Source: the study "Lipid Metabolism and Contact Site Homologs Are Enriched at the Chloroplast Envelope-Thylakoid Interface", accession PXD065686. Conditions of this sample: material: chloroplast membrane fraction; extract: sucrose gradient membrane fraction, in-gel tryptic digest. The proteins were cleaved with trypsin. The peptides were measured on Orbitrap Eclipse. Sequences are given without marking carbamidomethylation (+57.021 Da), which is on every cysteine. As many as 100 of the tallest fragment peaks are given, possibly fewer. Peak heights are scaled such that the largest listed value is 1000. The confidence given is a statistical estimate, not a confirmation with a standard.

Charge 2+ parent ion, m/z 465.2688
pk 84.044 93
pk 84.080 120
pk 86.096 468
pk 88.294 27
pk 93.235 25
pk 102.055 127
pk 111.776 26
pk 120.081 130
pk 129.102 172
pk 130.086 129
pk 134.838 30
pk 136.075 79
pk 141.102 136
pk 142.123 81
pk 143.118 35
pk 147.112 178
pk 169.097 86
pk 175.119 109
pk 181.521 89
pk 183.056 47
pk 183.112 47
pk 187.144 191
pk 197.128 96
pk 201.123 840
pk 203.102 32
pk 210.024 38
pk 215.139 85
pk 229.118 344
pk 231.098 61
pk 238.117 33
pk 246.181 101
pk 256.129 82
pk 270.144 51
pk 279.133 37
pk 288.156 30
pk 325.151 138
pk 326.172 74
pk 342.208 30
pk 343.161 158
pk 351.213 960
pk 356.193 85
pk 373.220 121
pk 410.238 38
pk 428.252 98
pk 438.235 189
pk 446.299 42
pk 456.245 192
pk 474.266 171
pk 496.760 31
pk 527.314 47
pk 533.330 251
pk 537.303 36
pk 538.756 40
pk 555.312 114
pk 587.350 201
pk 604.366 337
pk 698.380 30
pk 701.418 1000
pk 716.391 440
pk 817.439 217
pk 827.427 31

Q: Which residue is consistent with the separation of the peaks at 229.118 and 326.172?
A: The two peaks differ by 97.054; this matches proline (P), residue mass 97.053.

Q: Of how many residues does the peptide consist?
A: Number of residues: 9.

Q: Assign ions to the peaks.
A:
ion	m/z
imm(E-H2O)	84.04
imm(K-NH3)	84.08
imm(L/I)	86.10
imm(E)	102.06
y1-H2O	129.10
y1-NH3	130.09
int(PA-CO)	141.10
y1	147.11
int(PA)	169.10
a2	201.12
y4-NH3^2	215.14
b2	229.12
int(PAS-H2O)	238.12
y2	246.18
int(PAS)	256.13
int(SSI-H2O)	270.14
int(SSI)	288.16
b3	326.17
y7-H2O^2	342.21
int(PASS)	343.16
y7^2	351.21
y4	446.30
int(PASSI)	456.25
y5	533.33
int(PASSIV)	555.31
y6	604.37
y7	701.42

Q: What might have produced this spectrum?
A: VEPASSIVK (confident)
Likely co-fragmented peptide: ITELTPTR (2+, m/z 465.77): y1 175.12, y3 373.22, y4 474.27, y5 587.35, y6 716.39, y7 817.44